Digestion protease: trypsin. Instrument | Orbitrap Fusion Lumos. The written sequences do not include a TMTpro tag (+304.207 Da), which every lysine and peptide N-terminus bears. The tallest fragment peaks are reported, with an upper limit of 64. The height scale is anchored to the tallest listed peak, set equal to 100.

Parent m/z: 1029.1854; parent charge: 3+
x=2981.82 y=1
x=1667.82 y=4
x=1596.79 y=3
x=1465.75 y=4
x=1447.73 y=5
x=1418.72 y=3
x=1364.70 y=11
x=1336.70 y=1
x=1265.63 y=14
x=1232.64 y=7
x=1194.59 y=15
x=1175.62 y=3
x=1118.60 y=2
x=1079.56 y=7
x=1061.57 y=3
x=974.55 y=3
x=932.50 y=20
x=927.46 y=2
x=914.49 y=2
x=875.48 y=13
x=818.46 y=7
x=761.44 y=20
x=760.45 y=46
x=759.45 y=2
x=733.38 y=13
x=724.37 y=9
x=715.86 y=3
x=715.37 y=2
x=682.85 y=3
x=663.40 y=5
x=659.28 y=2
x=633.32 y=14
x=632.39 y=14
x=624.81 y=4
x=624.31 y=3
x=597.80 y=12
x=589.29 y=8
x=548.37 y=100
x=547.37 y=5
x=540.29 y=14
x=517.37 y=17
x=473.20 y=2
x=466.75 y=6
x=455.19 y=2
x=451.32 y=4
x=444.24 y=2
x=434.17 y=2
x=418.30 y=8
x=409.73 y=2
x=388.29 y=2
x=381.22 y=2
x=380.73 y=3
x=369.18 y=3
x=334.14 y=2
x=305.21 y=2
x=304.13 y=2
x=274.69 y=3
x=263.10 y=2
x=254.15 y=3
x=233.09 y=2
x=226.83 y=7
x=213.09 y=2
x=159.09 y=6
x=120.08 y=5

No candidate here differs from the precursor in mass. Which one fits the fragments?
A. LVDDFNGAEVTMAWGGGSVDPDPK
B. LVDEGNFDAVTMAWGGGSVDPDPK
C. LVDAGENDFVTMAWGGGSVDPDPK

Best fit: B
b and y ions matched to peaks: 21 for A, 25 for B and 21 for C.

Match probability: 99%
Ions assigned: y(1) 451.32, y(2) 548.37, y(2)++ 274.69, y(3) 663.40, y(4) 760.45, y(4)++ 380.73, y(5) 875.48, y(6) 974.55, y(7) 1061.57, y(8) 1118.60, y(9) 1175.62, y(10) 1232.64, y(11) 1418.72, b(1) 418.30, b(2) 517.37, b(3) 632.39, b(5) 818.46, b(6) 932.50, b(7) 1079.56, b(8) 1194.59, b(9) 1265.63, b(10) 1364.70, b(11) 1465.75, b(12) 1596.79, b(13) 1667.82, b(6)-H2O 914.49, b(11)-H2O 1447.73, a(10) 1336.70, int. DP 213.09, int. TM 233.09, int. FD 263.10, int. TMA 304.13, int. FDA 334.14, int. GNFD 434.17, immonium F 120.08, immonium W 159.09, intact tag 305.21